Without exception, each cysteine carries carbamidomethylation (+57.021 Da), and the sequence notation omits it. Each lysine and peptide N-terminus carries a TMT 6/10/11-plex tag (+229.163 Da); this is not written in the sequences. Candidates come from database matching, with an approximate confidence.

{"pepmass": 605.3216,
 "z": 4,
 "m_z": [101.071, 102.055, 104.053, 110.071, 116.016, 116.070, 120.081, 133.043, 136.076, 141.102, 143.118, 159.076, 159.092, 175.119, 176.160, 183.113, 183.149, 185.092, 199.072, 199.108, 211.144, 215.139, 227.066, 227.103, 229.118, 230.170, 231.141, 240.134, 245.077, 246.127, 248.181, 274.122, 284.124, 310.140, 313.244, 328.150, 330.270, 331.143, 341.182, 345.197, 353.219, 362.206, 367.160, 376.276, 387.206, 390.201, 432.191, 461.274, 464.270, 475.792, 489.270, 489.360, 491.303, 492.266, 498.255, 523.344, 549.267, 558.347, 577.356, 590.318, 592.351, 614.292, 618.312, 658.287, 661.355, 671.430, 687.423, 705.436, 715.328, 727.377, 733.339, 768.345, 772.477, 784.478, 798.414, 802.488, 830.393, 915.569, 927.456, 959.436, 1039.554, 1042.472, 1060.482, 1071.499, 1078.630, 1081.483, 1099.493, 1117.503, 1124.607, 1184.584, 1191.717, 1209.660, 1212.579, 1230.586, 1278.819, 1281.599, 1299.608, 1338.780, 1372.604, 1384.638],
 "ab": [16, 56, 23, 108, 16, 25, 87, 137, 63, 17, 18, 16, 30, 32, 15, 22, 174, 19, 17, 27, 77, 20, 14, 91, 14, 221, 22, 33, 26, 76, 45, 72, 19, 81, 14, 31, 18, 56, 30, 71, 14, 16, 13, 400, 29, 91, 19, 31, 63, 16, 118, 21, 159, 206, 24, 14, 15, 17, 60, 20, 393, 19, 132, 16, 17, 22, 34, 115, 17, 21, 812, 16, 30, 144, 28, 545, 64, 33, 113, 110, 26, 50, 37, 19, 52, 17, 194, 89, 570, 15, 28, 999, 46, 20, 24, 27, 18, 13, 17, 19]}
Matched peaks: 102.06 -> imm. E | 133.04 -> imm. C(cam) | 159.08 -> internal TG | 183.15 -> internal LP-CO | 199.11 -> internal PE-CO | 211.14 -> internal LP | 215.14 -> internal LT | 227.07 -> internal ED-H2O | 227.10 -> internal PE | 229.12 -> internal VE | 230.17 -> cleaved tag | 245.08 -> internal ED | 246.13 -> internal LC-CO | 274.12 -> internal LC | 310.14 -> internal PET-H2O | 328.15 -> internal PET | 331.14 -> internal GLC | 353.22 -> y4²⁺ | 362.21 -> a1 | 376.28 -> y1 | 387.21 -> internal LCL | 390.20 -> b1 | 432.19 -> internal TGLC | 461.27 -> a2 | 489.27 -> b2 | 491.30 -> y2 | 498.26 -> internal PETGL | 590.32 -> a3 | 592.35 -> y3 | 618.31 -> b3 | 658.29 -> internal PETGLC | 687.42 -> y4-H2O | 705.44 -> y4 | 715.33 -> b4-H2O | 733.34 -> b4 | 784.48 -> y5-H2O | 802.49 -> y5 | 830.39 -> b5 | 915.57 -> y6 | 959.44 -> b6 | 1042.47 -> b7-H2O | 1060.48 -> b7 | 1099.49 -> b8-H2O | 1117.50 -> b8 | 1212.58 -> b9-H2O | 1230.59 -> b9 | 1372.60 -> b10-H2O
Likeliest peptide: CVEDPETGLCLLPLTDK, 99%
Formula: C99[13C]8H178N22[15N]2O34S2; Explained intensity: 60%; Bonds covered: 15 of 16; Protein match: Plectin (PLEC, Q15149); Position in protein: 3008-3024; Neutral mass: 2417.257 Da

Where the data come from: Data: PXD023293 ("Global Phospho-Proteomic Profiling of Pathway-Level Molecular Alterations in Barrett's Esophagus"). Species of origin: Homo sapiens. Pilot study mapping proteome and phosphoproteome changes in Barrett's esophagus lesions versus paired adjacent normal squamous tissue and biopsies from non-Barrett's patients. Two cohorts of ten biopsies each (discovery, deeply fractionated; validation, shallow) were TMT-multiplexed, with phosphopeptide enrichment. The sample: material: esophageal biopsy; multiplexed: Barrett's esophagus, paired adjacent normal and non-Barrett's control biopsies. Proteins were proteolysed with trypsin. Instrument used: Q Exactive HF-X. Fragment peaks have been charge-reduced to 1+ wherever their charge could be determined.